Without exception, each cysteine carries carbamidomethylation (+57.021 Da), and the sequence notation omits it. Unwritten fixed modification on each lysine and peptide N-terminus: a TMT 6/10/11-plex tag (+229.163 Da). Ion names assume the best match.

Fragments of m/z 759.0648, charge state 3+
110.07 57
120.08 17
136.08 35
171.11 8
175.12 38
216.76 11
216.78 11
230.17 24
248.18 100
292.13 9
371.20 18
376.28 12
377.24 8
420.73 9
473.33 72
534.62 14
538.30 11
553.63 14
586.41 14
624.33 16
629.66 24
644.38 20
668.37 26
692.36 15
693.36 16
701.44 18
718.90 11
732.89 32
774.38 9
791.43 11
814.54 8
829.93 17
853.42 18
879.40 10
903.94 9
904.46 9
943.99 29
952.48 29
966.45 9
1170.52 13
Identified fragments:
* 473.33 = y2
* 136.08 = Y immonium
* 230.17 = tag ion
* 701.44 = y4
* 120.08 = F immonium
* 586.41 = y3
* 1170.52 = b9
* 376.28 = y1
* 879.40 = b6
* 966.45 = b7
* 292.13 = SFG internal
* 814.54 = y5
Putative peptide: M(ox)QDTSASFGYQLDLPK (99%)
Chemical formula: C95[13C]8H161N21[15N]2O32S; Mass error: +5.2 ppm; Bonds covered: 8 of 15; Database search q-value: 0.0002; Organism: Rattus norvegicus; Order not shown by the fragments: M1-A6, F8-G9, Y10-Q11

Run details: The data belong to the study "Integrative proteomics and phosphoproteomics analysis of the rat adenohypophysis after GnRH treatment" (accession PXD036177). Species of origin: Rattus norvegicus. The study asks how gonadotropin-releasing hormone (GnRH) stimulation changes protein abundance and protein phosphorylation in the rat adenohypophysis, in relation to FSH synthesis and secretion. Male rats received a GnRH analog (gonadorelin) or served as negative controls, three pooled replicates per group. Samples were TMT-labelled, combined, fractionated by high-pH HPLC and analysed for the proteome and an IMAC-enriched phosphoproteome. Experimental condition: material: adenohypophysis; multiplexed conditions: negative control and GnRH (gonadorelin) treated. Proteolytic enzyme: trypsin. Instrument and fragmentation method: Q Exactive HF, HCD.